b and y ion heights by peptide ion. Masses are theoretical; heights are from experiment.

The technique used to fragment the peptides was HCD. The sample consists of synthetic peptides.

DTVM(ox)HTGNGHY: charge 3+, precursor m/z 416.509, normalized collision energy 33
<pre>
	182.081   31 "y1+"
	217.082   41 "b2+"
	319.140   36 "y2+"
	376.162   25 "y3+"
	393.170   65 "y7++"
	466.688   46 "y8++"
	490.204   12 "y4+"
	516.222   21 "y9++"
	547.226   61 "y5+"
	648.274   100 "y6+"
	785.333   61 "y7+"
</pre>

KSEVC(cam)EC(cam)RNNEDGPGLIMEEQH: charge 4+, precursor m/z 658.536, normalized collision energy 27
<pre>
	156.077   78 "y1+"
	284.135   7 "y2+"
	337.134   15 "y5++"
	393.676   9 "y6++"
	413.178   11 "y3+"
	542.221   30 "y4+"
	578.239   6 "b15+++"
	613.280   7 "y11++"
	673.261   79 "y5+"
	761.306   9 "b12++"
	786.345   28 "y6+"
	789.817   27 "b13++"
	866.854   99 "b15++"
	923.396   100 "b16++"
	956.451   6 "y8+"
	979.938   29 "b17++"
</pre>

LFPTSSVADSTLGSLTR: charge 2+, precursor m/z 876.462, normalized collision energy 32
<pre>
	175.119   6 "y1+"
	261.160   9 "b2+"
	276.167   3 "y2+"
	389.251   4 "y3+"
	476.283   6 "y4+"
	533.304   20 "y5+"
	633.324   1 "b6+"
	646.388   10 "y6+"
	697.860   1 "y14++"
	732.393   1 "b7+"
	746.386   64 "y15++"
	747.436   11 "y7+"
	819.920   9 "y16++"
	834.468   39 "y8+"
	949.495   42 "y9+"
	1020.532   100 "y10+"
	1119.600   29 "y11+"
	1206.632   27 "y12+"
	1293.664   42 "y13+"
	1394.712   19 "y14+"
	1491.765   29 "y15+"
</pre>

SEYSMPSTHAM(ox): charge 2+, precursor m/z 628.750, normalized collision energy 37
<pre>
	166.053   60 "y1+"
	217.082   90 "b2+"
	237.090   20 "y2+"
	330.145   8 "y6++"
	374.149   40 "y3+"
	380.145   17 "b3+"
	467.177   8 "b4+"
	475.197   15 "y4+"
	562.229   15 "y5+"
	659.282   100 "y6+"
	790.322   13 "y7+"
	877.354   17 "y8+"
	1040.418   7 "y9+"
</pre>

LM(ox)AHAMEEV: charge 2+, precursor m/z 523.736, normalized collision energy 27
<pre>
	118.086   55 "y1+"
	247.129   9 "y2+"
	261.127   4 "b2+"
	270.634   1 "b5++"
	332.164   2 "b3+"
	336.154   4 "b6++"
	358.158   6 "y6++"
	376.171   3 "y3+"
	400.675   32 "b7++"
	465.196   59 "b8++"
	469.223   8 "b4+"
	540.260   18 "b5+"
	671.300   33 "b6+"
	786.345   9 "y7+"
	800.343   78 "b7+"
	929.386   100 "b8+"
	933.380   8 "y8+"
</pre>

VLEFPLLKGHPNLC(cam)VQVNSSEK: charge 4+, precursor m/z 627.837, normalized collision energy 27
<pre>
	147.113   29 "y1+"
	213.160   74 "b2+"
	342.202   18 "b3+"
	363.187   6 "y3+"
	450.219   27 "y4+"
	489.271   6 "b4+"
	540.297   8 "b14+++"
	564.262   60 "y5+"
	586.324   9 "b5+"
	663.331   62 "y6+"
	673.385   9 "b12++"
	674.026   92 "y18+++"
	687.838   60 "y12++"
	723.049   33 "y19+++"
	729.927   9 "b13++"
	766.063   100 "y20+++"
	784.878   10 "y14++"
	791.389   64 "y7+"
	803.758   65 "y21+++"
	809.942   32 "b14++"
	848.925   18 "y15++"
	859.477   27 "b15++"
	890.458   18 "y8+"
	905.467   23 "y16++"
	923.506   23 "b16++"
	962.009   10 "y17++"
	1010.536   54 "y18++"
	1050.488   17 "y9+"
	1084.070   9 "y19++"
</pre>